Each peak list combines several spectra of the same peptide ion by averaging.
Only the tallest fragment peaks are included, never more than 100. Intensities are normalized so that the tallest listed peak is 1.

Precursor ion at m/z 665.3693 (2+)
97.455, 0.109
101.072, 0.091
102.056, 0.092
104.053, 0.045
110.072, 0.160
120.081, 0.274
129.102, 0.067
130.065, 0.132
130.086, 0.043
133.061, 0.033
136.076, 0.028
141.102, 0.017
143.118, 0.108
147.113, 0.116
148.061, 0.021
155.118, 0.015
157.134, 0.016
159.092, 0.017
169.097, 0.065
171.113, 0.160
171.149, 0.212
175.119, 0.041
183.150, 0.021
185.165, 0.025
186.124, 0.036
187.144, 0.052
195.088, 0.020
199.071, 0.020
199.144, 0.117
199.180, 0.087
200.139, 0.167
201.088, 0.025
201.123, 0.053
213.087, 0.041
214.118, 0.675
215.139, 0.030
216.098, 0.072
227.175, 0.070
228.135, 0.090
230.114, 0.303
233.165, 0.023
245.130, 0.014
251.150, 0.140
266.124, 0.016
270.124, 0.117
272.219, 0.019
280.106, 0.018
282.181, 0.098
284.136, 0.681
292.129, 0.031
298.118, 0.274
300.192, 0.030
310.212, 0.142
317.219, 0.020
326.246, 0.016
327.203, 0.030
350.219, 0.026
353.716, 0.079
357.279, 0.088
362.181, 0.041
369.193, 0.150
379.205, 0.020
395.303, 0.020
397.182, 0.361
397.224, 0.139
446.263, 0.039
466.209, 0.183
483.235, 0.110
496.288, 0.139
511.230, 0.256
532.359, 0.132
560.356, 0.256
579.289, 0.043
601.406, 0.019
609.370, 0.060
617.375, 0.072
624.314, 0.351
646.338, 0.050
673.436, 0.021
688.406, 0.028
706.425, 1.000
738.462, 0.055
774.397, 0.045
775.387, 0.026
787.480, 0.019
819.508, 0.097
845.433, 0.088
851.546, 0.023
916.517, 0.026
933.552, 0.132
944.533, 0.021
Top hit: Q(pyro)WVNLPLVLHGA
Assignment confidence: 0.99
Elemental formula: C64H96N16O15; Theoretical neutral mass: 1328.7241 Da; Protein match: D-tagatose-1,6-bisphosphate aldolase subunit GatY (gatY, P0C8J6); Species: Escherichia coli
Explained peaks: 706.425 y7; 284.136 y3; 214.118 internal VN; 397.182 b3; 624.314 b5; 298.118 b2; 560.356 internal PLVLH; 511.230 b4; 200.139 internal NL-CO; 110.072 immonium H; 369.193 a3; 310.212 internal PLV; 251.150 internal LH; 496.288 y5; 270.124 a2; 483.235 a4; 819.508 y8; 228.135 internal NL; 353.716 y7^2; 617.375 internal PLVLHG; 609.370 y6; 186.124 internal VN-CO; 327.203 internal VNL; 350.219 internal VLH; 195.088 internal HG; 379.205 y4-H2O; 280.106 b2-H2O; 159.092 immonium W; 266.124 y3-H2O; 326.246 internal LVL

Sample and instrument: The material is from Escherichia coli. Fragmentation type: HCD.